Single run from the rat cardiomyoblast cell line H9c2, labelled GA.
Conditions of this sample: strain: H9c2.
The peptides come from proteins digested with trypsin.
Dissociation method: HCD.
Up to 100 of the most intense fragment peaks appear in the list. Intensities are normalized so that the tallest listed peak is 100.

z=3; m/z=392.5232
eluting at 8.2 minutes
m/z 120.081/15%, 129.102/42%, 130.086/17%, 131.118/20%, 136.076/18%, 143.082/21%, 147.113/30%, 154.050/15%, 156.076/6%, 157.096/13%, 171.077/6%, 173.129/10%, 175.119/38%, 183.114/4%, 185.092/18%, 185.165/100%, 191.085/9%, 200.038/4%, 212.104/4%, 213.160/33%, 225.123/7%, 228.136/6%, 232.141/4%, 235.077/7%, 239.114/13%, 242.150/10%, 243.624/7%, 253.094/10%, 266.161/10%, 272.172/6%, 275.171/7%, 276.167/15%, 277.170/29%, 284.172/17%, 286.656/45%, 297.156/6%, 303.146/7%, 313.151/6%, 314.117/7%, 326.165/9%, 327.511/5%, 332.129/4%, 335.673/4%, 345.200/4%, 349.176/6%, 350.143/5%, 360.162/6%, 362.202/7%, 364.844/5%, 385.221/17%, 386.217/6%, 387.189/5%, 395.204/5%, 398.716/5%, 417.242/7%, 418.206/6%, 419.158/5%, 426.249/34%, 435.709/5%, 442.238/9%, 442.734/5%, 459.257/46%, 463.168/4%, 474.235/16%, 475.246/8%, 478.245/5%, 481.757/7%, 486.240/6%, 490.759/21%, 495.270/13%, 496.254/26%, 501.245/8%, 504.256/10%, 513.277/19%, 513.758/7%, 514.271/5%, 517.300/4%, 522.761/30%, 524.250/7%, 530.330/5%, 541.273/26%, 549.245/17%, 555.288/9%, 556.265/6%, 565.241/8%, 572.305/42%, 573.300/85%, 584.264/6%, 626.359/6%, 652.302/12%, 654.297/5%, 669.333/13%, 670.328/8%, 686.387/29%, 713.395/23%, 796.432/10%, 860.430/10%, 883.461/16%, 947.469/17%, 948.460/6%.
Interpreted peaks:
| m/z | ion |
|---|---|
| 147.113 | y(1) +K |
| 284.172 | y(2) +H |
| 385.221 | y(3) +T |
| 513.277 | y(4) +Q |
| 626.359 | y(5) +I |
| 713.395 | y(6) +S |
| 860.430 | y(7) +M[Oxidation] |
| 947.469 | y(8) +S |
| 474.235 | y(8)++ |
| 522.761 | y(9)++ +P |
| 463.168 | b(4) |
| 129.102 | y(1)-H2O |
| 130.086 | y(1)-NH3 |
| 266.161 | y(2)-H2O |
| 495.270 | y(4)-H2O |
| 496.254 | y(4)-NH3 |
| 796.432 | y(7)-CH4SO |
| 883.461 | y(8)-CH4SO |
| 442.238 | y(8)-CH4SO++ |
| 490.759 | y(9)-CH4SO++ |
| 513.758 | y(9)-H2O++ |
Putative peptide: MPSM[Oxidation]SIQTHK
Match confidence: 0.99
Modifications: oxidation on M4
Formula: C48H82N14O16S2
Calculated mass: 1174.5475 Da
Precursor error: +0.3 ppm
Bonds covered: 9 of 9
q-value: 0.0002
Neutral mass: 1174.548 Da
Residues whose order the peaks leave open: none